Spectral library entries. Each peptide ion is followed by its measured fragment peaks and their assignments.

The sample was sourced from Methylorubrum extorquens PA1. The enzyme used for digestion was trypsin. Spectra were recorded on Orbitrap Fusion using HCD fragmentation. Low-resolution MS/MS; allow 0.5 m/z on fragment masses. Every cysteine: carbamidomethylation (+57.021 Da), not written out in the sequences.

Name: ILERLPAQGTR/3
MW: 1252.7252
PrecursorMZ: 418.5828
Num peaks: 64
110.2 69
120.3 69
129.1 181
130.2 85
136.1 326
147.1 119
149.0 86
157.2 98 y1-H2O
175.2 116 y1
185.2 96
186.2 56
199.2 218 a2
204.2 101
227.2 68 b2
235.2 93
260.2 58
261.5 70
270.1 67
286.0 57
291.3 68
305.1 78
319.1 98
333.1 97 y3
348.0 59
361.7 60 b6(2+)
371.1 85
375.2 64
376.3 137
382.0 66
390.1 84
391.3 83
392.1 69
397.2 169 b7(2+)
401.0 78
444.3 57
447.8 71
449.9 251 y8(2+)
470.5 60
505.3 75
506.0 168
512.5 57 b4
514.4 999 y9(2+)
515.2 75
518.8 66
528.1 63
532.3 91 y5
539.6 61
550.5 71
552.8 56
559.4 91
560.2 71
562.7 61
570.7 576 y10(2+)
571.4 556
602.5 60
603.2 61
623.2 137
625.5 71 b5
629.4 166 y6
666.4 91
722.3 136 b6
723.1 60 b6 iso1
731.6 82
742.4 75 y7
Conf.: 99%